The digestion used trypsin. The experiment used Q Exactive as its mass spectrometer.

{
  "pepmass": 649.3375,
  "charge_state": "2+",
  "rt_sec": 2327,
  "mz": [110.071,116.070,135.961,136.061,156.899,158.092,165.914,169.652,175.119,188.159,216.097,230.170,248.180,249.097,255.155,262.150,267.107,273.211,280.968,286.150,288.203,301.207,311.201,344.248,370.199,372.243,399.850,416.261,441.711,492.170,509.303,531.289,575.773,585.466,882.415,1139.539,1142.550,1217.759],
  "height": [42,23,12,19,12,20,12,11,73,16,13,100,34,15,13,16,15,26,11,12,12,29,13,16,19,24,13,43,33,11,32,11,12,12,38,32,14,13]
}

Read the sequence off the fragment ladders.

From precursor m/z 649.3375 and charge 2+, the neutral mass comes to 1296.660 Da.

Here is the y series, read from the C-terminus and starting from water plus a proton (19.018):
y1 175.119: +156.101 = R
y3 416.261: +241.142 = a gap that may be L/I + Q (this step gives no order)
y4 531.289: +115.028 = D
Last y ion to MH+: 766.38 = unidentified residues

b ions, from the N-terminus, starting at a proton (1.007):
b1 301.207: +300.200 = A with the terminal +229.16
b2 372.243: +71.036 = A
b3 509.303: +137.060 = H
b 882.415: +373.112 = unidentified residues
Interval from the last b ion to the full peptide (MH+ less H2O): 397.24 = unidentified residues

Joining the ladders at b 509.303 and y 531.289: 258.08 = possibly E + E

Sequence with mass gaps: [+229.1629]-AAH(258.08 Da)D(241.142 Da)R.

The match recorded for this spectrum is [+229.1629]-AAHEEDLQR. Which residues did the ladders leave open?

Gap 258.08 -> EE (258.085)
Gap 241.142 -> LQ (241.143)
The whole peptide comes to 1296.663 Da, against 1296.660 measured.

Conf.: very high, 99%
Peaks accounted for:
whole tag: 230.170
y1: 175.119
y3: 416.261
Imm-H: 110.071
b6: 882.415
b6²⁺: 441.711
b3: 509.303
b1: 301.207
a1: 273.211
b2: 372.243
y1-NH3: 158.092
a2: 344.248
internal HE-H2O: 249.097
internal HE: 267.107
y2-NH3: 286.150
y4: 531.289